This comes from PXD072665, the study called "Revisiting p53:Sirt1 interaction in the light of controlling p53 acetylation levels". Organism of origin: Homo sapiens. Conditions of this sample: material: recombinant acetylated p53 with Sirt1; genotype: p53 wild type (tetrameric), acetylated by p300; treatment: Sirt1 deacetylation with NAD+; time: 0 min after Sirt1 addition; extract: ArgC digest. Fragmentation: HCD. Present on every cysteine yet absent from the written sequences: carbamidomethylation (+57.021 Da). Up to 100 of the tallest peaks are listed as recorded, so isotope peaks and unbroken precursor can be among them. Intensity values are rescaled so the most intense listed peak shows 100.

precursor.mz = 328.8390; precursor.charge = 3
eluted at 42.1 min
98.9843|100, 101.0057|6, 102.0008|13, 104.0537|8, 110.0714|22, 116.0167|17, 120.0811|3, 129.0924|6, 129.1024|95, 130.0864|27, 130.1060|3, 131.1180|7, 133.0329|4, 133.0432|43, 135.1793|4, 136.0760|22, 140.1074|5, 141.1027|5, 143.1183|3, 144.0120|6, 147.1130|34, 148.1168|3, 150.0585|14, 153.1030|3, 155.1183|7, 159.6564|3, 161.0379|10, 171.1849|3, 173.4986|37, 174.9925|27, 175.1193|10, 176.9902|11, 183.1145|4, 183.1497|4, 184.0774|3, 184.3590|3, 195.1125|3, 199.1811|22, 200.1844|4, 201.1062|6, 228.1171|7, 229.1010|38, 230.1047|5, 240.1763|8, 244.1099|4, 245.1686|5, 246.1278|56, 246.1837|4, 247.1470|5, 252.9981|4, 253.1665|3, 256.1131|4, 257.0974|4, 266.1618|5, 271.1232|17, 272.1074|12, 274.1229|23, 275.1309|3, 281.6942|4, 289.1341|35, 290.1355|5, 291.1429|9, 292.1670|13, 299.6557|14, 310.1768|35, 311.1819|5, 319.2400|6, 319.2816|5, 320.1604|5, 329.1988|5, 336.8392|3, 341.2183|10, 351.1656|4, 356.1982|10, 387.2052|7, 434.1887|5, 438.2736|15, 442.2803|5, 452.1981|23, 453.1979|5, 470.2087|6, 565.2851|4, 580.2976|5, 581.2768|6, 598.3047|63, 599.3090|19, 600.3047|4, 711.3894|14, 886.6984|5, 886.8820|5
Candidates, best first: {"CLICKYK": "99%"}
Formula: C43H73N11O11S2
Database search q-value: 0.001
Organism: Homo sapiens
Neutral mass: 983.495 Da
Specificity: one end was not made by the enzyme
Order taken from the database: C1-L2
Ion assignments:
* 129.1024 = y1-H2O
* 130.0864 = y1-NH3
* 130.1060 = y1-H2O M+1
* 133.0432 = a1
* 136.0760 = immonium Y
* 147.1130 = y1
* 148.1168 = y1 M+1
* 246.1278 = a2
* 256.1131 = b2-H2O
* 274.1229 = b2
* 291.1429 = y4-NH3^2+
* 292.1670 = y2-H2O
* 299.6557 = y4^2+
* 310.1768 = y2
* 311.1819 = y2 M+1
* 356.1982 = y5^2+
* 387.2052 = b3
* 438.2736 = y3
* 452.1981 = int CKY
* 453.1979 = int CKY M+1
* 565.2851 = int ICKY
* 580.2976 = y4-H2O
* 581.2768 = y4-NH3
* 598.3047 = y4
* 599.3090 = y4 M+1
* 711.3894 = y5